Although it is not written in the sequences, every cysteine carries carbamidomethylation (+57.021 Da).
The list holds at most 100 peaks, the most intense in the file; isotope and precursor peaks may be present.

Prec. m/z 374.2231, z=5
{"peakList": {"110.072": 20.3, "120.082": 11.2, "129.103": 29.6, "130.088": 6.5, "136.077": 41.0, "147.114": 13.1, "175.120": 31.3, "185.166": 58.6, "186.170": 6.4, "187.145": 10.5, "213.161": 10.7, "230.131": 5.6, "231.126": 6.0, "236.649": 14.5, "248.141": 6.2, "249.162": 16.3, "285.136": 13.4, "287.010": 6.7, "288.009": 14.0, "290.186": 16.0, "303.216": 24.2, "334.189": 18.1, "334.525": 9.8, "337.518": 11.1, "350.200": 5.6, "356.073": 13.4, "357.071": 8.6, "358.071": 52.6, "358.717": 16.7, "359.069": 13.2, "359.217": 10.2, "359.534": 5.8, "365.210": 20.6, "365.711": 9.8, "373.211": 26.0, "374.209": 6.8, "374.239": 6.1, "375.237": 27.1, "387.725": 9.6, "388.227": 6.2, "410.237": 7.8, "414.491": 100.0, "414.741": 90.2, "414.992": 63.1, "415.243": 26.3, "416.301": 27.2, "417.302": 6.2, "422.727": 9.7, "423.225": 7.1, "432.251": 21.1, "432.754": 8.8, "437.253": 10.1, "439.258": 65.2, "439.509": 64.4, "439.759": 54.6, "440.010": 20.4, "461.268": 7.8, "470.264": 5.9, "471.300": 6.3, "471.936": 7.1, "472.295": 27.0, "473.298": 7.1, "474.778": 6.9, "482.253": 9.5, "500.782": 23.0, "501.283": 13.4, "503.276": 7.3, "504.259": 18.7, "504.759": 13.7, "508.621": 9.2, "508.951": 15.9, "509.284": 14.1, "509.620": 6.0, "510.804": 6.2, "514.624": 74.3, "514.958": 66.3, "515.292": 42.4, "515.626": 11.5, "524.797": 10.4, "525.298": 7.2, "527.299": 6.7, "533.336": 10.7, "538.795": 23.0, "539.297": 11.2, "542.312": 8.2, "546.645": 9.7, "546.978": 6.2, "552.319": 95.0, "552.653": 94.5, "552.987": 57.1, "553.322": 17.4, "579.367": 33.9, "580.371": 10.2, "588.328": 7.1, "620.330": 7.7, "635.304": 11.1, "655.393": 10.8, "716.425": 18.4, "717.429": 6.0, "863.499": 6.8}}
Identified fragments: 175.120 (y1) | 303.216 (y2) | 416.301 (y3) | 579.367 (y4) | 290.186 (y4++) | 716.425 (y5) | 358.717 (y5++) | 863.499 (y6) | 432.251 (y6++) | 500.782 (y7++) | 334.189 (y7+++) | 471.936 (y10+++) | 514.624 (y11+++) | 552.319 (y12+++) | 213.161 (b2) | 350.200 (y5-NH3++) | 185.166 (a2) | 527.299 (internal LQRE) | 542.312 (internal QREK) | 110.072 (immonium H) | 120.082 (immonium F) | 136.077 (immonium Y) | 186.170 (a2 M+1) | 334.525 (y7+++ M+1) | 359.217 (y5++ M+1) | 417.302 (y3 M+1) | 432.754 (y6++ M+1) | 501.283 (y7++ M+1) | 514.958 (y11+++ M+1) | 515.292 (y11+++ M+2) | 515.626 (y11+++ M+3) | 552.653 (y12+++ M+1) | 552.987 (y12+++ M+2) | 553.322 (y12+++ M+3) | 580.371 (y4 M+1) | 717.429 (y5 M+1)
Shortlist:
1) LVLQREKHFHYLKR (99%)
Modified residues: none
Elemental formula: C87H139N27O19
Monoisotopic mass: 1866.0741 Da
Error: +2.7 ppm
Matched intensity: 45%
Source protein: Protein farnesyltransferase subunit beta (FNTB, P49356)
Protein positions: 71-84
Species: Homo sapiens
Precursor neutral mass: 1866.079 Da

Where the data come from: Sample from Homo sapiens. Protease used: trypsin. The technique used to fragment the peptides was HCD.